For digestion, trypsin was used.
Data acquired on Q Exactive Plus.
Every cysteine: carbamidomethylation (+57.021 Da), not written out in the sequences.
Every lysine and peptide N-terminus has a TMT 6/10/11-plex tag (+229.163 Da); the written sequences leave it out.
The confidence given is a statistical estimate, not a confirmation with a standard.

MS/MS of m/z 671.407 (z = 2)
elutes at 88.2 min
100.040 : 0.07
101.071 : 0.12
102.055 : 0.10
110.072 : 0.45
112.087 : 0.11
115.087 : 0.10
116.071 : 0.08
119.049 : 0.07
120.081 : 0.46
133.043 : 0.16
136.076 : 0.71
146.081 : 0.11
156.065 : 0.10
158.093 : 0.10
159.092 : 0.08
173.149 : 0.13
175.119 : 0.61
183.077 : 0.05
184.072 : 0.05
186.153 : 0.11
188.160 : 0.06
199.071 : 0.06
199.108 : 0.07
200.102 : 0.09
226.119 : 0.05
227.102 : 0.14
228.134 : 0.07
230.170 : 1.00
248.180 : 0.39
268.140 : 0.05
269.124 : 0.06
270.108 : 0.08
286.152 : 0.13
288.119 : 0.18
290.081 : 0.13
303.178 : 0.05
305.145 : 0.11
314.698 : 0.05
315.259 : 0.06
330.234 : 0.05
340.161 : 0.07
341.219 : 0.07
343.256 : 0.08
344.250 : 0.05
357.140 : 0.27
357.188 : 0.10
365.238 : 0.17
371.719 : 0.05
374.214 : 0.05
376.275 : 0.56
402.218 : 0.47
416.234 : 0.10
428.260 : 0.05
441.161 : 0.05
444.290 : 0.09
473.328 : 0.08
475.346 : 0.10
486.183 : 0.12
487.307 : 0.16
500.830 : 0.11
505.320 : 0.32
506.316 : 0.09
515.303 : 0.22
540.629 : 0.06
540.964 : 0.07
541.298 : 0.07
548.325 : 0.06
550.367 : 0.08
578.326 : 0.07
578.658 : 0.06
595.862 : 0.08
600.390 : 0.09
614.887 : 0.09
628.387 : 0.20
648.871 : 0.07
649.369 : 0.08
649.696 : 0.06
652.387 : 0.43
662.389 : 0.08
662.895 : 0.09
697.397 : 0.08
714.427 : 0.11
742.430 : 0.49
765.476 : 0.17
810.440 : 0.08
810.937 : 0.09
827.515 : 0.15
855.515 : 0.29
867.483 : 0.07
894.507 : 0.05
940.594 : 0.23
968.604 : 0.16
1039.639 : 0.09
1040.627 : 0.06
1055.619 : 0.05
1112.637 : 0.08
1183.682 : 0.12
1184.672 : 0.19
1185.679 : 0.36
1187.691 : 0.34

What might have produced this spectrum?
  GDIINLLAQR [99%]

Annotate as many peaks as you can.
ion	m/z
y1	175.119
y2	303.178
y3	374.214
y4	487.307
y5	600.390
y6	714.427
y7	827.515
y8	940.594
y9	1055.619
b2	402.218
b3	515.303
b4	628.387
b5	742.430
b6	855.515
b7	968.604
b8	1039.639
y1-NH3	158.093
y2-NH3	286.152
y3-NH3	357.188
y6-NH3	697.397
precursor-NH3++	662.895
int(IIN)	341.219
imm(Q)	101.071
imm(R-NH3)	112.087
tag ion	230.170